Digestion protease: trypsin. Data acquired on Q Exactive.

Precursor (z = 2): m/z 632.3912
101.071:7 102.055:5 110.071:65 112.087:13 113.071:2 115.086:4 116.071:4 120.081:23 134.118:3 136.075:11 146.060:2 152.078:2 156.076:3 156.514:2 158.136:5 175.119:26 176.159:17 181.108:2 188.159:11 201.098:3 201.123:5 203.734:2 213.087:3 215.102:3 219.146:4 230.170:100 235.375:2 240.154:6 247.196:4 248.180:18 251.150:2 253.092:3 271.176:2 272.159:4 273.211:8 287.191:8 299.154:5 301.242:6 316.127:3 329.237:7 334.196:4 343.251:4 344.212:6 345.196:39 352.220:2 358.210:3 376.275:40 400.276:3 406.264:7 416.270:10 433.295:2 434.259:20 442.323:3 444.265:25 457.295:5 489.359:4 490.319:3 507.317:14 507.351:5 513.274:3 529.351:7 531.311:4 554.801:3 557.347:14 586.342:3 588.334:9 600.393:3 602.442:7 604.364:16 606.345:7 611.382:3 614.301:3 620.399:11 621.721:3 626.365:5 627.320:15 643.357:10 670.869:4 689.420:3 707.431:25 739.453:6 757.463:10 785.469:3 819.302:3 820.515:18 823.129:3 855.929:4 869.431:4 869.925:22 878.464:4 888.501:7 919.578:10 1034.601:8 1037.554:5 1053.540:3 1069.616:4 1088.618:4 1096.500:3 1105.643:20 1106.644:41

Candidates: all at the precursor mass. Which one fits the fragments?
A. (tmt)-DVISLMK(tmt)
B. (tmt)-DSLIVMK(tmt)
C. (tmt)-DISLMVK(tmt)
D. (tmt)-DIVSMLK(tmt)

Option A. In terms of matched b and y ions, the counts are 11 for A, 6 for B, 4 for C and 8 for D.

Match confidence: confident
Peak annotations: [(376.275, "y1"), (507.317, "y2"), (620.399, "y3"), (707.431, "y4"), (820.515, "y5"), (919.578, "y6"), (345.196, "b1"), (444.265, "b2"), (557.347, "b3"), (757.463, "b5"), (888.501, "b6"), (689.420, "y4-H2O"), (626.365, "b4-H2O"), (739.453, "b5-H2O"), (416.270, "a2"), (529.351, "a3"), (230.170, "cleaved tag")]